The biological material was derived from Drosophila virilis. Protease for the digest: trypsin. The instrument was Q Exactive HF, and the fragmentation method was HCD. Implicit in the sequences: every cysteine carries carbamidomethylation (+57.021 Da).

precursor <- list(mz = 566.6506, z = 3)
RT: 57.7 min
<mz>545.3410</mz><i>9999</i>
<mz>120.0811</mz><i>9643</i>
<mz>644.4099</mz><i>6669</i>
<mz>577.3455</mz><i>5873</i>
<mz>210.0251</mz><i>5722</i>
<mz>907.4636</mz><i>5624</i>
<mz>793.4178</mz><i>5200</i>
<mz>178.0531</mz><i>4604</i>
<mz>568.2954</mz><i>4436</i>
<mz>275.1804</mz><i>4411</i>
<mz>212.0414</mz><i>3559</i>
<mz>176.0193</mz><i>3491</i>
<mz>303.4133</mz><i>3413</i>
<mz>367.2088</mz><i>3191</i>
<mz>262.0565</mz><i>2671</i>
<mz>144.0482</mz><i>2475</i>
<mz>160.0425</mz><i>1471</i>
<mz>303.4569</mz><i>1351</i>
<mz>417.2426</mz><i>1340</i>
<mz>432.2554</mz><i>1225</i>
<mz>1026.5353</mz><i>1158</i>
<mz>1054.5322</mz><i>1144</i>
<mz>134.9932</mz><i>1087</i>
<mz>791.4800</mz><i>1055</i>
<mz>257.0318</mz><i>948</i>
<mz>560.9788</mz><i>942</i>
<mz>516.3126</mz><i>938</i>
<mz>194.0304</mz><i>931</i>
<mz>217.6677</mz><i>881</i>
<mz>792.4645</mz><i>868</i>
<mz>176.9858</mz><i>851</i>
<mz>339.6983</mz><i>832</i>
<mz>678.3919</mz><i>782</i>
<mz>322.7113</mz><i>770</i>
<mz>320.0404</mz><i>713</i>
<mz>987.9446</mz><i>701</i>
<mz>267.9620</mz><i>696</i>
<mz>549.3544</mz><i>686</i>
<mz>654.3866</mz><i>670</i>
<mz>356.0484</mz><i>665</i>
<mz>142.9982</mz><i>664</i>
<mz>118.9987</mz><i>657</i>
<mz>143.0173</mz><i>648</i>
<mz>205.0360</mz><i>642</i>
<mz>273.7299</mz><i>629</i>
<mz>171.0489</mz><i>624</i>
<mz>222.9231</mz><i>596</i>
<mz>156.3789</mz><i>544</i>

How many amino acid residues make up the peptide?
The peptide has 14 residues.

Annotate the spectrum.
432.26: y3 +ERK, 545.34: y4 +I, 644.41: y5 +V, 322.71: y5 2+, 791.48: y6 +F, 367.21: b3 +(-17.03)-QRV, 577.35: b5 +PI, 678.39: b6 +T, 339.70: b6 2+, 793.42: b7 +D, 907.46: b8 +N, 1054.53: b9 +F, 568.30: b10-H2O 2+, 549.35: a5, 1026.54: a9, 560.98: precursor-NH3 3+, 120.08: F immonium

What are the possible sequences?
(-17.03)-QRVPITDNFVIERK
Certainty: almost certain, 99%

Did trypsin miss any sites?
Missed after R2 and R13; count 2.

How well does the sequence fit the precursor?
Calculation gives m/z 566.6493, hence an error of +2.3 ppm.

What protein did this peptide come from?
Large ribosomal subunit protein uL30 (Dvir\GJ17944, B4M9C2), residues 168 to 181.